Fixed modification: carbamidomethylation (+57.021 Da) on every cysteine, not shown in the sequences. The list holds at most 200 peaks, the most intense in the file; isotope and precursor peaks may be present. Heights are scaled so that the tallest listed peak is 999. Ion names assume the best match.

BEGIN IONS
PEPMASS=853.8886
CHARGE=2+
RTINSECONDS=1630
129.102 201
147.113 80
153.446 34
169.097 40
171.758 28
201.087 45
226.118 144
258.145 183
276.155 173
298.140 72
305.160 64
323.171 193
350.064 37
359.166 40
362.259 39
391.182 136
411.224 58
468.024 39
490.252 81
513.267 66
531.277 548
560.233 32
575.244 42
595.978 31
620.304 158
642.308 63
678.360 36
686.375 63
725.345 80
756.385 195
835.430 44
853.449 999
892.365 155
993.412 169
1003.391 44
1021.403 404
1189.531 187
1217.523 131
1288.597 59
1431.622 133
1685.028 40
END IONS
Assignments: b9 1021.403 | y1-H2O 129.102 | a11 1189.531 | y2-H2O 258.145 | y2 276.155 | a9 993.412 | b8 892.365 | y3 391.182 | b13 1431.622 | b11 1217.523 | y4 490.252 | y1 147.113 | y6 686.375 | int. PVVD 411.224 | b9-H2O 1003.391 | b5 575.244 | b3 359.166
Candidates:
#1 SRDSESTEEPVVDEK 0.99
Modifications: none
Theoretical neutral mass: 1705.7643 Da
Explained intensity: 42%
Bond coverage: 8 of 14
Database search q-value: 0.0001
Source protein: ATP-dependent RNA helicase HAS1 (HAS1, Q03532)
Location: 9-23

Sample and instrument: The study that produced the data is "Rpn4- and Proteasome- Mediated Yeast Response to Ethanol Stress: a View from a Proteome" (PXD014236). The sample originates from Saccharomyces cerevisiae. Sample details: medium: YPD. The peptides come from proteins digested with trypsin. Data acquired on Q Exactive HF.